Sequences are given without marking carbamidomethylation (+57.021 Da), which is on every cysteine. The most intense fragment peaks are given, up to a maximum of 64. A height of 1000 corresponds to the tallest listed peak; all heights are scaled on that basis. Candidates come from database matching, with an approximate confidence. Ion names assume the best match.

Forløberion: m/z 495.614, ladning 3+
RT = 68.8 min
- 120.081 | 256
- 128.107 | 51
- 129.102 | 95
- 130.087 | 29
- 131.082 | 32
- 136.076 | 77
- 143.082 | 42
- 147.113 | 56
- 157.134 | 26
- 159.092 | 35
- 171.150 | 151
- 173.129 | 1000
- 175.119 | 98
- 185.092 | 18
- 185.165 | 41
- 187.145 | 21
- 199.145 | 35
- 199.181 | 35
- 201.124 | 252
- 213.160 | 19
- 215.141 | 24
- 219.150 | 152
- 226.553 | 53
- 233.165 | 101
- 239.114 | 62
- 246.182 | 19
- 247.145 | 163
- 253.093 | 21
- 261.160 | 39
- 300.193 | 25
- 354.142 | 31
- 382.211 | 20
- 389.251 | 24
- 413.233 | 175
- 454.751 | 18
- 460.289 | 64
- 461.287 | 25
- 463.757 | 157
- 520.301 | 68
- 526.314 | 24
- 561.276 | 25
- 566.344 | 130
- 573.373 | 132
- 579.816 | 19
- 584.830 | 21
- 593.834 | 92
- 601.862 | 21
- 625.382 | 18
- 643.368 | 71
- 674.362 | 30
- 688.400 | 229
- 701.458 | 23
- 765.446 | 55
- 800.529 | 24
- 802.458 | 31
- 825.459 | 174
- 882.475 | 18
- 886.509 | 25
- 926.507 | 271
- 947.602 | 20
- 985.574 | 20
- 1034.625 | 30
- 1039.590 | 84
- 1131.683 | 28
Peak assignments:
175.119	y1
561.276	y4
674.362	y5
802.458	y6
579.816	y9(2+)
143.082	b2
159.092	imm. W
Shortlist:
* AAAIDQLKIWAER, very likely
Modifications: none
Elemental formula: C67H109N19O19
Calculated mass: 1483.8147 Da
Share of listed intensity explained: 5%
Source protein: Signal recognition particle receptor FtsY (ftsY, H9UEZ5)
Organism: Fervidobacterium pennivorans
Stretches of unproven order: A3-I4, D5-L7, W10-E12
Further peaks fit a co-eluting peptide: SIVFITHDIATIR (3+), giving b2 201.124, b3 300.193, y3 389.251, y4 460.289, y5 573.373, y6 688.400, y7 825.459, y8 926.507, y9 1039.590

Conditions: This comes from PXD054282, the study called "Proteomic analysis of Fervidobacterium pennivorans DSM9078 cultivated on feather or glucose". organism=Fervidobacterium pennivorans DSM 9078. The digesting enzyme was trypsin. The instrument in this experiment was Orbitrap Exploris 480.